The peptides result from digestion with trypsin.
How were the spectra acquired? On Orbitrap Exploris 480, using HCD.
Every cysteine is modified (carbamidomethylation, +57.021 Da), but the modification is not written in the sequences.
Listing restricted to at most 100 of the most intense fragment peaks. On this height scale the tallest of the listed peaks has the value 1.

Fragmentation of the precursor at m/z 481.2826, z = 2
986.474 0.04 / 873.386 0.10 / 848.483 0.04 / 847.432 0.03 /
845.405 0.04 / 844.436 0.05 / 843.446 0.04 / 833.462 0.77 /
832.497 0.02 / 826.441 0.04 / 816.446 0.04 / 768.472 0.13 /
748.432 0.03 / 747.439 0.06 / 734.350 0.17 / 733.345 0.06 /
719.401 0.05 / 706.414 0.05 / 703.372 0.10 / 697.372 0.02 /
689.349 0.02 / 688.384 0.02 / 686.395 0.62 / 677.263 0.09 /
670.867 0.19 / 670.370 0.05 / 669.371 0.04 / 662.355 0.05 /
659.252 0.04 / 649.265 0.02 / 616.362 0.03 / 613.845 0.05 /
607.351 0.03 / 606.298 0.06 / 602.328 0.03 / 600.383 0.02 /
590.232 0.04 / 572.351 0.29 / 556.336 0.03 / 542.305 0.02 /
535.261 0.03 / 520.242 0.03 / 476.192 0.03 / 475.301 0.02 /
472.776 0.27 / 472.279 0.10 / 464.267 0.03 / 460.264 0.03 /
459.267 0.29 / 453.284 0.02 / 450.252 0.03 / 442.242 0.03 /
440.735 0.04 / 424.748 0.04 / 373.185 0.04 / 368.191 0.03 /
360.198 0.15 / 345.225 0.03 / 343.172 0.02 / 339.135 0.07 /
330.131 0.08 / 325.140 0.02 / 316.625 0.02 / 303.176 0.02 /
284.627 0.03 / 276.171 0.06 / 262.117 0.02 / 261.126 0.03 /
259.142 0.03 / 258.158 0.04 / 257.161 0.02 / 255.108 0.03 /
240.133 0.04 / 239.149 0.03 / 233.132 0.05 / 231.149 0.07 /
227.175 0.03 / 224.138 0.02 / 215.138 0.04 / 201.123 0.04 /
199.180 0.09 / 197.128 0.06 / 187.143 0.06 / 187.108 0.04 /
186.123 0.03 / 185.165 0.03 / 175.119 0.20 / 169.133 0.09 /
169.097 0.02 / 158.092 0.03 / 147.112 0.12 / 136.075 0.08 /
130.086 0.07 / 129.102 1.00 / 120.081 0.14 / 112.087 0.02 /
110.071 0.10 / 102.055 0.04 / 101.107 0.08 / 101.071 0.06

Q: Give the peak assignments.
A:
175.119	y1
345.225	y3
459.267	y4
572.351	y5
686.395	y6
833.462	y7
276.171	b2
688.384	b6
158.092	y1-17
257.161	y2-17
442.242	y4-17
669.371	y6-17
258.158	b2-18
259.142	b2-17
373.185	b3-17
670.370	b6-18
101.107	a1
472.279	precursor-18^2
112.087	Imm-R-17
120.081	Imm-F

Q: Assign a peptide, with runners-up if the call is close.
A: KFNINAVR
Match confidence: 0.99
Probably co-isolated: RGDM[Oxidation]NSPVLVGGAR, 3+, precursor 482.25. Ions: y3 303.176, y4 360.198, b4 476.192, b5 590.232, b6 677.263, y8 768.472, b8 873.386, b9 986.474